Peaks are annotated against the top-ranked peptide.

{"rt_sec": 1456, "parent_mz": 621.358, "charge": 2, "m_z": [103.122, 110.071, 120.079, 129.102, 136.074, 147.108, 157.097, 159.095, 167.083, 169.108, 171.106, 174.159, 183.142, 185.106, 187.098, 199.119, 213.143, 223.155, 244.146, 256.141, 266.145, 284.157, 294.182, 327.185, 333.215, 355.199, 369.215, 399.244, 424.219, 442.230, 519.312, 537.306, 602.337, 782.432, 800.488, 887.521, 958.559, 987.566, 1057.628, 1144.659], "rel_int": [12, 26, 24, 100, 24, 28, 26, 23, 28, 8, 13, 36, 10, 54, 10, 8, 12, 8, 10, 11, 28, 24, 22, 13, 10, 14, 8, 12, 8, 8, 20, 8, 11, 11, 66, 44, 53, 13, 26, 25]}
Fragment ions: y3 +SVK at 333.215 | y5 +SV at 519.312 | y8 +PAI at 800.488 | y9 +S at 887.521 | y10 +A at 958.559 | y11 +V at 1057.628 | y12 +S at 1144.659 | b4 at 355.199 | b5 +S at 442.230 | y1-H2O at 129.102 | b2-H2O at 167.083 | b5-H2O at 424.219 | a2 at 157.097 | int. SPAI at 369.215
ID: PSVASPAISVSVK (confidence 0.99)
Modified residues: none
Cleavages seen: 7 of 12
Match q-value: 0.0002
Observed mass: 1240.701 Da

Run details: Proteins were digested with trypsin.